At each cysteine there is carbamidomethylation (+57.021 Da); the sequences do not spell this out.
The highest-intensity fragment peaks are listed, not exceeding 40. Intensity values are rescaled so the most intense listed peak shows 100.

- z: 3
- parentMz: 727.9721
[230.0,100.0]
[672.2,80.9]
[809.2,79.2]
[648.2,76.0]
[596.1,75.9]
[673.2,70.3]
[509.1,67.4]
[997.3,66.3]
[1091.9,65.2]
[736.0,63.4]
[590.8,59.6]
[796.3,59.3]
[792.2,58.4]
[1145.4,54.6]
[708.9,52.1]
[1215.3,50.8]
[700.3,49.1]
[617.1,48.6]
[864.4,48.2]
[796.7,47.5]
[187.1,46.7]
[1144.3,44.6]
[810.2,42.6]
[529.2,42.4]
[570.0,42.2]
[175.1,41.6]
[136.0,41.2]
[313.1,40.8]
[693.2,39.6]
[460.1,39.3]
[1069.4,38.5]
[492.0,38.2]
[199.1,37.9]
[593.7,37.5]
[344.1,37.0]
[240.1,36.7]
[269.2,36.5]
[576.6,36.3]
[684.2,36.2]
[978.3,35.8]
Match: TQTLFTCDAFGMHYCSDK 0.99
Modifications: only the fixed ones | Formula: C93H136N24O31S3 | Theoretical neutral mass: 2180.8965 Da | Precursor error: -1.0 ppm | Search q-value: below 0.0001 | Protein: Flavin reductase-like, FMN-binding (Tery_0302, Q119P3) | Species: Trichodesmium erythraeum | Measured neutral mass: 2180.894 Da
Peak annotations: y3^2+ = 175.1; y4 = 509.1; y5 = 672.2; y6 = 809.2; y8 = 997.3; y9 = 1144.3; y10 = 1215.3; y13^2+ = 796.3; b2 = 230.0; b10^2+ = 593.7; imm Y = 136.0; y6 13C = 810.2

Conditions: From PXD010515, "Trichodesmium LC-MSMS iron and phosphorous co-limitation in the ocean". The biological source of the sample is Trichodesmium erythraeum IMS101. The peptides come from proteins digested with trypsin. The instrument was Orbitrap Fusion. Low-resolution MS/MS; allow 0.5 m/z on fragment masses.